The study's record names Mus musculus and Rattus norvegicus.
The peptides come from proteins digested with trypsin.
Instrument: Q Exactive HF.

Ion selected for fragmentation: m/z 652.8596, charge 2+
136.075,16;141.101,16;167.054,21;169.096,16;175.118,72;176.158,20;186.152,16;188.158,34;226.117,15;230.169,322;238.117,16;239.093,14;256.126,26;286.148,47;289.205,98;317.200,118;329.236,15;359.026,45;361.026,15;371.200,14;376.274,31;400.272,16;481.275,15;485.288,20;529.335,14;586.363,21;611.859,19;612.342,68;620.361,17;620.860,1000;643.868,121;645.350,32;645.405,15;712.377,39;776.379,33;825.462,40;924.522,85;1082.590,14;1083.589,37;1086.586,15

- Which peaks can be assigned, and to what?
    175.118 y_1
  230.169 intact tag
  238.117 int(PAS-H2O)
  256.126 int(PAS)
  286.148 y_2-NH3
  289.205 a_1
  317.200 b_1
  485.288 b_3
  586.363 y_5
  620.860 precursor-CH4SO++
  712.377 b_6-CH4SO
  776.379 b_6
  825.462 b_7-CH4SO
  924.522 y_9-CH4SO

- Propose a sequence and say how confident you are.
  (+229.16)-SPASM(+15.99)GIIQR (confident)

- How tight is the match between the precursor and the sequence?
  From the calculated m/z, 652.8633, an error of -5.7 ppm follows.

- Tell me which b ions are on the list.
  b1, b3 and b6.